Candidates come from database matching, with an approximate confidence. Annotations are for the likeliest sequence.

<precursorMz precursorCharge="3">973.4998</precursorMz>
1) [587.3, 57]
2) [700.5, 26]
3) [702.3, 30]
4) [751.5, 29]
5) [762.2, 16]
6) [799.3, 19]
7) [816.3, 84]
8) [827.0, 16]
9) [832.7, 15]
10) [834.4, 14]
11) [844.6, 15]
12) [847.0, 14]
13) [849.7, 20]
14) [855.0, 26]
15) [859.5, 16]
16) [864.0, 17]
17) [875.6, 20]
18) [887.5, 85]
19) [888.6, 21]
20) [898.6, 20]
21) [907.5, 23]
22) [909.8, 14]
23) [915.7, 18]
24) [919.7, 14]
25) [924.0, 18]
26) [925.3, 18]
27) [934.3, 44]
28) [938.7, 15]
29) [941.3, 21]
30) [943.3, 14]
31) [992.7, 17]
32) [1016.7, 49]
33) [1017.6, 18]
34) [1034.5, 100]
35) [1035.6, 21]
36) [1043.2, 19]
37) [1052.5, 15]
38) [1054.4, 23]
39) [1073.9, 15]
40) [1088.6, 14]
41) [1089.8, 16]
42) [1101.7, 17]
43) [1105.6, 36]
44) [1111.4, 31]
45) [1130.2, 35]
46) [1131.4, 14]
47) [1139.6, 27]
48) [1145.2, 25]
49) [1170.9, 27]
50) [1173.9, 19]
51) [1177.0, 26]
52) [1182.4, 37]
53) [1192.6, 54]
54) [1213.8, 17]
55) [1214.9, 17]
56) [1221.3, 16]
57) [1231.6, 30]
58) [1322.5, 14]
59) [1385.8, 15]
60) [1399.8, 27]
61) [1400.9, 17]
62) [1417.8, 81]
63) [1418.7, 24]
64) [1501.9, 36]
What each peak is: y5 587.3, y6 702.3, y7 816.3, y8 887.5, y9 1034.5, y10 1105.6, y11 1192.6, y14 1501.9, y14^2 751.5, y15^2 844.6, y21^2 1182.4, b12 1417.8, b15^2 864.0, b16^2 907.5, b24^2 1322.5, y10-NH3 1088.6, b12-H2O 1399.8, b15-H2O^2 855.0, b16-H2O^2 898.6, b17-H2O^2 934.3, b19-H2O^2 1043.2, b17^2 or y17-H2O^2 943.3, b18^2 or b9 1016.7, b11 or y22^2 1231.6, y8 13C 888.6, y9 13C 1035.6, b12-H2O 13C 1400.9, b12 13C 1418.7
Likeliest peptide: QTVQVSLM[Oxidation]LNTWPVISAFANDPDVTR
Chance of being right: 90%
Elemental formula: C129H204N34O41S | Error: +4.5 ppm | Explained intensity: 60% | Bond coverage: 11 of 25 | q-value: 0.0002 | Order not shown by the fragments: Q1-V5, S6-T11, P13-I15, P22-V24, T25-R26

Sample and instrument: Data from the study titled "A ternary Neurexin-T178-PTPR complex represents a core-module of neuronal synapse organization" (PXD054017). Species in the dataset: Mus musculus and Rattus norvegicus. Conditions of this sample: material: brain membrane fraction; treatment: affinity purification with anti-NRX1-3; method: Orbitrap Elite, CID top10. The proteins underwent trypsin digestion. MS2 fragmentation method: CID. Expect fragment mass errors of up to 0.5 m/z.